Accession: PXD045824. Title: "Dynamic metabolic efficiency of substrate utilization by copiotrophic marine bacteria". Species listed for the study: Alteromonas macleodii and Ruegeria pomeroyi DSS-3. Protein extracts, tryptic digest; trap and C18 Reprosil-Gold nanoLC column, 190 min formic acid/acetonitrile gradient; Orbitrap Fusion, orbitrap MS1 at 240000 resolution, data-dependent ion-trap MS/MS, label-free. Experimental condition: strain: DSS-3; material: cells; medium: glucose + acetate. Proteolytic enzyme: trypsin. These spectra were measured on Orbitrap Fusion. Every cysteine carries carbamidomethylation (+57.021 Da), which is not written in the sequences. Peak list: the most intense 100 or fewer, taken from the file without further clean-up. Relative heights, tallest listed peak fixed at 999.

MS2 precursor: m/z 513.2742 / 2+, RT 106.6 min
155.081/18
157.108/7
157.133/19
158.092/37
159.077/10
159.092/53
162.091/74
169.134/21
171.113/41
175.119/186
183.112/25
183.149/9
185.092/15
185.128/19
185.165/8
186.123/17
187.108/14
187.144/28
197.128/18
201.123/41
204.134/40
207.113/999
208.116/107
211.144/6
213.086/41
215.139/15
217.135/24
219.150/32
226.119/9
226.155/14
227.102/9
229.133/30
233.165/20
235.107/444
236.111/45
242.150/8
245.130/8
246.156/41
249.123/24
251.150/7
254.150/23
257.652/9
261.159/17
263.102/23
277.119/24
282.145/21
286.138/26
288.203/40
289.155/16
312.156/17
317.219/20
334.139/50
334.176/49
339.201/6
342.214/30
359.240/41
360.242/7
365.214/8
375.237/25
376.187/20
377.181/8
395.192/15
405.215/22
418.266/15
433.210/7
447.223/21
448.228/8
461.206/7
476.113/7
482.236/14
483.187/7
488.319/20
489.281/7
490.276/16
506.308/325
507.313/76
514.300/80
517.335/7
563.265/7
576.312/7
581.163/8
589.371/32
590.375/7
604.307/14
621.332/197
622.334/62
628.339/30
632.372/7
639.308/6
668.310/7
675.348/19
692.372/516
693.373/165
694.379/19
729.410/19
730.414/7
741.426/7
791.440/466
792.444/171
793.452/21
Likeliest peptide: SFVADFLAR
Estimated probability: 99%
Mods: none
Monoisotopic mass: 1024.5342 Da
Precursor mass error: -0.3 ppm
Bonds covered: 7 of 8
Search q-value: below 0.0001
From protein: Uncharacterized protein (SPO3322, Q5LN90)
Observed mass: 1024.534 Da
Fragment assignments:
- y1+, 175.119
- y2+, 246.156
- y3+, 359.240
- y4+, 506.308
- y5+, 621.332
- y6+, 692.372
- y7+, 791.440
- b2+, 235.107
- b3+, 334.176
- b4+, 405.215
- y1-H2O+, 157.108
- y1-NH3+, 158.092
- y3-NH3+, 342.214
- y4-NH3+, 489.281
- y5-NH3+, 604.307
- y6-NH3+, 675.348
- a2+, 207.113
- int LA-CO, 157.133
- int VA, 171.113
- int LA, 185.128
- int FL-CO, 233.165
- int FL, 261.159
- int DF, 263.102
- int VAD, 286.138
- int ADF, 334.139
- int DFL, 376.187
- int FVAD, 433.210
- int ADFL, 447.223
- a2+ isotope, 208.116
- b2+ isotope, 236.111
- y3+ isotope, 360.242
- int ADFL isotope, 448.228
- y4+ isotope, 507.313
- y5+ isotope, 622.334
- y6+ isotope, 693.373
- y6+ 2nd isotope, 694.379
- y7+ isotope, 792.444
- y7+ 2nd isotope, 793.452